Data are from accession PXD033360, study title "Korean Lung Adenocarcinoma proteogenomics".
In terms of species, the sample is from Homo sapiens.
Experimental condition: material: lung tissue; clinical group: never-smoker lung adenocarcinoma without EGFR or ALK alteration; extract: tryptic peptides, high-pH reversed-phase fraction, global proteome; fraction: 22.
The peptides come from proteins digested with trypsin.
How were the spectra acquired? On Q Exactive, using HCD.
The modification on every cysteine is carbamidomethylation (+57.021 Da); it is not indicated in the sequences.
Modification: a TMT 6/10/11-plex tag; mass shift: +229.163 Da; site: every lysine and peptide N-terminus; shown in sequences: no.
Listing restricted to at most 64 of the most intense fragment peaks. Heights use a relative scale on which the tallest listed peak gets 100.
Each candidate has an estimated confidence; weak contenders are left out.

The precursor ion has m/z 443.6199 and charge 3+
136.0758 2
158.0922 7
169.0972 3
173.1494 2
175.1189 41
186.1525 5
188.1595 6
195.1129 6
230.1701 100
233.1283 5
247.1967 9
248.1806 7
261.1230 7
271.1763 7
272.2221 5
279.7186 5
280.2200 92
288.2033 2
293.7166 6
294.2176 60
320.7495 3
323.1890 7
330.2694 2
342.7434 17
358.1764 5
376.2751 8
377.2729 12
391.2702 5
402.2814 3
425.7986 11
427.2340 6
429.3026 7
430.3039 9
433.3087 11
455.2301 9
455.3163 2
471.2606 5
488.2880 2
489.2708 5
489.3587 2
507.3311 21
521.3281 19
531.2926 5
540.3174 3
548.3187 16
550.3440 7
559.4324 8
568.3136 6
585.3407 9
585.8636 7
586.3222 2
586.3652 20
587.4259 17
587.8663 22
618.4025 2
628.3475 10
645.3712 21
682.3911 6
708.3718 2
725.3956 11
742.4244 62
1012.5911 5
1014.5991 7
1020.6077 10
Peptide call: KPPPYLR - confident
Elemental formula: C58[13C]8H107N13[15N]2O13 | Bonds covered: 5 of 6 | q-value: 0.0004 | Observed mass: 1327.838 Da
Fragment assignments: 136.0758 (Imm-Y), 158.0922 (y1-NH3), 175.1189 (y1), 230.1701 (cleaved tag), 271.1763 (y2-NH3), 288.2033 (y2), 294.2176 (b1++), 323.1890 (y5++), 342.7434 (b2++), 358.1764 (int. PPY), 391.2702 (b3++), 455.2301 (int. PPPY), 471.2606 (int. PPYL), 521.3281 (b5++), 531.2926 (y4-NH3), 548.3187 (y4), 559.4324 (a1), 568.3136 (int. PPPYL), 587.4259 (b1), 628.3475 (y5-NH3), 645.3712 (y5), 725.3956 (y6-NH3), 742.4244 (y6)